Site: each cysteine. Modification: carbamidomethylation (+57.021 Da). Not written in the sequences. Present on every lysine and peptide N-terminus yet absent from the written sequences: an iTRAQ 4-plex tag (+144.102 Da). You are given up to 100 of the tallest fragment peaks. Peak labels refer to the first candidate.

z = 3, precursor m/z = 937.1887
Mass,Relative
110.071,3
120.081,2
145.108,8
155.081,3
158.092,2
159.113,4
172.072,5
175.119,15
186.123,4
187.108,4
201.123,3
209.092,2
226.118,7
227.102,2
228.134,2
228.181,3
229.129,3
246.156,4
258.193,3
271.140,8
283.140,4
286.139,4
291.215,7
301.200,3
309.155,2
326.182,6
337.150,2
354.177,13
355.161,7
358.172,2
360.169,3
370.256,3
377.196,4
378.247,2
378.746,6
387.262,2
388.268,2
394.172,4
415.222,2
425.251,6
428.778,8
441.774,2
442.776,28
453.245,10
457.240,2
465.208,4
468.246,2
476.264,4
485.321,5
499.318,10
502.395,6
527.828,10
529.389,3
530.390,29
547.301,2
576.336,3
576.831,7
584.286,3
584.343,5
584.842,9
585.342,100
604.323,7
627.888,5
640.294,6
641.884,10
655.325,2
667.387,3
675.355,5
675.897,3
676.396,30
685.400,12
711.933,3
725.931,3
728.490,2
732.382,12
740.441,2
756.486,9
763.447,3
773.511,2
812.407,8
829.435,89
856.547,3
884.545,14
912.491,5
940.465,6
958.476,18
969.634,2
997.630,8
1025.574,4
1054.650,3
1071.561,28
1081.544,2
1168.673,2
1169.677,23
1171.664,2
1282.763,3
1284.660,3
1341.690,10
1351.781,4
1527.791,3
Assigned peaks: 145.108 [intact tag], 155.081 [internal PG], 158.092 [y(1)-NH3+], 159.113 [internal SV-CO], 172.072 [internal GN], 175.119 [y(1)+], 187.108 [internal SV], 201.123 [internal IS], 209.092 [internal PE-H2O], 226.118 [internal PGA], 227.102 [internal PE], 228.134 [internal GAV], 229.129 [y(2)-NH3+], 246.156 [y(2)+], 258.193 [b(1)+], 271.140 [internal VGN], 283.140 [internal PGAG], 286.139 [internal LGD], 337.150 [internal PEQ-H2O], 354.177 [internal PGAGA], 355.161 [internal PEQ], 358.172 [internal SVGN], 360.169 [y(3)-NH3+], 370.256 [internal KP], 377.196 [y(3)+], 378.746 [b(4)++], 415.222 [y(9)++], 442.776 [b(5)++], 453.245 [internal PGAGAV], 468.246 [internal PEQL], 476.264 [y(4)+], 499.318 [b(6)++], 502.395 [a(2)+], 527.828 [b(7)++], 530.390 [b(2)+], 547.301 [y(5)+], 576.336 [b(8)-H2O++], 576.831 [b(8)-NH3++], 585.342 [b(8)++], 604.323 [y(6)+], 640.294 [internal PEQLGD], 641.884 [b(9)++], 675.355 [y(7)+], 676.396 [b(10)-H2O++], 685.400 [b(10)++], 725.931 [b(11)-H2O++], 728.490 [a(4)+], 732.382 [y(8)+], 756.486 [b(4)+], 763.447 [b(12)++], 812.407 [y(9)-NH3+], 829.435 [y(9)+], 856.547 [a(5)+], 884.545 [b(5)+], 940.465 [y(10)-H2O+], 958.476 [y(10)+], 969.634 [a(6)+], 997.630 [b(6)+], 1054.650 [b(7)+], 1071.561 [y(11)+], 1169.677 [b(8)+], 1282.763 [b(9)+], 1341.690 [y(14)+], 1351.781 [b(10)-H2O+], 1527.791 [y(16)+]
Candidate peptides:
1. LKPEQLGDISVGNVLEPGAGAVMAR, probability 99%
Mods: only the fixed ones
Chemical formula: C117[13C]6H209N33[15N]2O37S
Precursor mass error: +1.1 ppm
Share of listed intensity explained: 84%
From protein: 3-ketoacyl-CoA thiolase A, peroxisomal (Acaa1a, Q921H8)
Protein's organism: Mus musculus
Neutral mass: 2808.544 Da

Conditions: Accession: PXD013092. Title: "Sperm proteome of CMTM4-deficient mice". This one is from Mus musculus. Enzymatic digestion was performed using trypsin. Spectrometer: Q Exactive.